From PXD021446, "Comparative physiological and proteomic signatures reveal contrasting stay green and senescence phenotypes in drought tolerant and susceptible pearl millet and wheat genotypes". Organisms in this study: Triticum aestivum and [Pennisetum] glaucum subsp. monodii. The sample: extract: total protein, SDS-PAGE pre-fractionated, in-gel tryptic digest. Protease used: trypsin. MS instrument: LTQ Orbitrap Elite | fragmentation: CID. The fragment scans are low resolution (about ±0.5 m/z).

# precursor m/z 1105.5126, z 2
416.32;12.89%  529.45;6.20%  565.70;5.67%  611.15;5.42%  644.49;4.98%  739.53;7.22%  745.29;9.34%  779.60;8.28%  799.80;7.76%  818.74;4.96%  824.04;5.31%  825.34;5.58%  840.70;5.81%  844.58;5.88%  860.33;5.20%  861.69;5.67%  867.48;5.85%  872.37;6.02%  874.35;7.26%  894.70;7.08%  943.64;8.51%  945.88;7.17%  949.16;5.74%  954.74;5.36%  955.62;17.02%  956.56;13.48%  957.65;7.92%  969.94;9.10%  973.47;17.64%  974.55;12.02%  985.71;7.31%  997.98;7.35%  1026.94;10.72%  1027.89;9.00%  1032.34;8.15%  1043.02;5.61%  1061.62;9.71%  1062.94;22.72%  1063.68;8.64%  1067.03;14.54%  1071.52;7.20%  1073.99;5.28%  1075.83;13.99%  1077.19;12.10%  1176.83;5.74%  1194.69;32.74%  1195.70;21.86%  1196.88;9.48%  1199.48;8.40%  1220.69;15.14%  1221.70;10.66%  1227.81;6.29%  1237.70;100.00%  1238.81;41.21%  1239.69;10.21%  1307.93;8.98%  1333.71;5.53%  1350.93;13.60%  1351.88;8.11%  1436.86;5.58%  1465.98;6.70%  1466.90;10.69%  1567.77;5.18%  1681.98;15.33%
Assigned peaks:
| m/z | ion |
|---|---|
| 739.53 | y6 |
| 1237.70 | y10 |
| 1350.93 | y11 |
| 1465.98 | y12 |
| 1681.98 | y14 |
| 416.32 | b3 |
| 529.45 | b4 |
| 644.49 | b5 |
| 745.29 | b6 |
| 860.33 | b7 |
| 973.47 | b8 |
| 1199.48 | b10 |
| 1220.69 | y10-NH3 |
| 1333.71 | y11-NH3 |
| 955.62 | b8-H2O |
| 974.55 | b8 iso1 |
| 1221.70 | y10-NH3 iso1 |
| 1238.81 | y10 iso1 |
| 1351.88 | y11 iso1 |
Best hit: DNWIDTDLPETK[+43.0058]YDSNLK (80%)
Neutral mass: 2209.011 Da